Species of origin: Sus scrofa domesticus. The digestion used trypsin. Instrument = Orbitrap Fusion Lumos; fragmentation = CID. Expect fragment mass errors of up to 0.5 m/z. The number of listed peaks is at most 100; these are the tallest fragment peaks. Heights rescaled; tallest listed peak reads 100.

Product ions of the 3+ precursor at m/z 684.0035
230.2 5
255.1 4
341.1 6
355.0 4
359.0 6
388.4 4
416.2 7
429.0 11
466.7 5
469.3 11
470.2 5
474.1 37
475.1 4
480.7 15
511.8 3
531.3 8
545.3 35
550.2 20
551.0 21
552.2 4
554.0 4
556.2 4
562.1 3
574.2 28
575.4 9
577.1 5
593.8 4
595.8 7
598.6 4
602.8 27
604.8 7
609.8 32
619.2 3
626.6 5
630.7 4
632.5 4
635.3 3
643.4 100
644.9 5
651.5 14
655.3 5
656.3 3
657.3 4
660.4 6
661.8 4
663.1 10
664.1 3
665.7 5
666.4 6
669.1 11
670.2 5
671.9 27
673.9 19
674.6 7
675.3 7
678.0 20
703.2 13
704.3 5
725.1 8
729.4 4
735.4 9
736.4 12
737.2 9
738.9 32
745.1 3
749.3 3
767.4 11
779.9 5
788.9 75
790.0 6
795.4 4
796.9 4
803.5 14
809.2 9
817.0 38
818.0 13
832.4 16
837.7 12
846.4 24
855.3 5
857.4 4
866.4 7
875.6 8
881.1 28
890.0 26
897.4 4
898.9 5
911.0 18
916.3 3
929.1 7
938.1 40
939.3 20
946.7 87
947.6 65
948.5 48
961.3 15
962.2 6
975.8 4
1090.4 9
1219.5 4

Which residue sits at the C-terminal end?
R, that is, arginine.

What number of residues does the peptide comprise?
It contains 14 residues.

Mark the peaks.
| m/z | ion |
|---|---|
| 255.1 | y2-NH3 |
| 474.1 | b2 |
| 475.1 | b2 M+1 |
| 480.7 | b4++ |
| 545.3 | b5++ |
| 574.2 | y6 |
| 609.8 | b6++ |
| 678.0 | p-H2O+++ |
| 703.2 | y7 |
| 704.3 | y7 M+1 |
| 738.9 | b8++ |
| 767.4 | b9++ |
| 788.9 | y12++ |
| 803.5 | a3 |
| 832.4 | y8 |
| 846.4 | y13++ or b11++ |
| 881.1 | b12-H2O++ |
| 890.0 | b12++ |
| 938.1 | b13++ |
| 961.3 | y9 |
| 962.2 | y9 M+1 |
| 1090.4 | y10 |
| 1219.5 | y11 |

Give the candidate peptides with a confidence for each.
(+229.16)-EDK(+229.16)EEEEEGTGSPR, secure